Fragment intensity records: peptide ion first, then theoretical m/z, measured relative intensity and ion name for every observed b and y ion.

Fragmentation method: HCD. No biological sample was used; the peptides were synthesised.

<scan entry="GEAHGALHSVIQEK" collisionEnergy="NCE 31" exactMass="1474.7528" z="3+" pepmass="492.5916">
<mass>147.1128 187.0713 198.0873 258.1085 276.1554 387.1881 395.1674 420.7323 430.7041 517.2980 536.7803 541.3036 609.8331 616.3665 645.3517 703.3985 773.3689 1081.6000</mass>
<h>100 55 9 16 20 29 35 9 50 22 23 21 10 26 21 72 2 8</h>
<ion>"y1" "b2" "b4^2" "b3" "y2" "b8^2" "b4" "y7^2" "b9^2" "y4" "b11^2" "y10^2" "y11^2" "y5" "y12^2" "y6" "b8" "y10"</ion>
</scan>

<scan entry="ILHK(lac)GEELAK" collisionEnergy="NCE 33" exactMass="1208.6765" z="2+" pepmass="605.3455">
<mass>147.1128 218.1499 227.1754 331.2340 364.2343 375.7109 440.2322 460.2766 492.2614 548.8035 564.3504 589.3192 621.3719 646.3406 750.4145 846.4567 879.4570 983.5156 992.5411 1096.5997</mass>
<h>22 23 4 7 23 1 3 6 100 21 7 3 3 34 5 42 20 35 8 4</h>
<ion>"y1" "y2" "b2" "y3" "b3" "b6^2" "b7^2" "y4" "y8^2" "y9^2" "b4" "y5" "b5" "y6" "b6" "y7" "b7" "y8" "b8" "y9"</ion>
</scan>

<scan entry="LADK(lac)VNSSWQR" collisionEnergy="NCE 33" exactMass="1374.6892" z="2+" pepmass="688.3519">
<mass>175.1190 185.1284 300.1554 303.1775 489.2568 500.2715 538.7778 576.2889 599.3399 663.3209 777.3638 876.4323 1076.5483 1191.5753 1262.6124</mass>
<h>15 14 6 6 7 11 2 13 3 22 100 63 16 32 10</h>
<ion>"y1" "b2" "b3" "y2" "y3" "b4" "y8^2" "y4" "b5" "y5" "y6" "y7" "y8" "y9" "y10"</ion>
</scan>

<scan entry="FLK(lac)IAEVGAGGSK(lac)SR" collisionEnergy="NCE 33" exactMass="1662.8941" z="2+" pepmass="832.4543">
<mass>175.1190 261.1598 461.2758 663.3420 734.3792 791.4006 890.4690 1019.5116 1090.5487 1203.6328 1403.7489</mass>
<h>40 48 91 19 10 100 44 26 89 48 17</h>
<ion>"y1" "b2" "b3" "y6" "y7" "y8" "y9" "y10" "y11" "y12" "y13"</ion>
</scan>

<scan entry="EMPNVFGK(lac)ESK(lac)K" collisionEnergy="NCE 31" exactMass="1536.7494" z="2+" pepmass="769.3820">
<mass>147.1128 261.0904 347.2289 434.2609 484.2584 533.7926 563.3035 571.2545 639.3405 704.8607 718.3229 763.4196 820.4411 967.5095 975.4604 1066.5779 1180.6208 1277.6736 1391.6511</mass>
<h>100 7 10 24 5 1 20 5 58 1 2 8 58 67 2 17 16 20 1</h>
<ion>"y1" "b2" "y2" "y3" "y7^2" "y8^2" "y4" "b5" "y10^2" "y11^2" "b6" "y5" "y6" "y7" "b8" "y8" "y9" "y10" "b11"</ion>
</scan>

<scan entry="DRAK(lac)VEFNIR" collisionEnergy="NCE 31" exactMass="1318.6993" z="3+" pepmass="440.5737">
<mass>175.1190 201.6266 272.1479 275.1608 288.2030 343.1725 402.2459 543.2885 549.3143 642.3569 678.3569 771.3995 777.4254 918.4680</mass>
<h>58 2 55 4 18 17 34 94 100 39 61 17 19 3</h>
<ion>"y1" "y3^2" "b4^2" "y4^2" "y2" "b3" "y3" "b4" "y4" "b5" "y5" "b6" "y6" "b7"</ion>
</scan>

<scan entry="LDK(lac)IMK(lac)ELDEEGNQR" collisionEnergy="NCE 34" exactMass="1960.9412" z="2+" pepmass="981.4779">
<mass>175.1190 229.1183 303.1775 417.2205 429.2344 474.2419 542.3184 603.2845 732.3271 847.3541 960.4381 1089.4807 1289.5968 1420.6373 1533.7213</mass>
<h>27 10 8 7 100 30 8 21 43 24 38 48 41 67 16</h>
<ion>"y1" "b2" "y2" "y3" "b3" "y4" "b4" "y5" "y6" "y7" "y8" "y9" "y10" "y11" "y12"</ion>
</scan>

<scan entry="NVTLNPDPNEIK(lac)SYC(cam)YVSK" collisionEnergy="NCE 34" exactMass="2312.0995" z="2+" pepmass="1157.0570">
<mass>147.1128 214.1186 234.1448 315.1663 333.2133 496.2766</mass>
<h>17 100 23 39 11 21</h>
<ion>"y1" "b2" "y2" "b3" "y3" "y4"</ion>
</scan>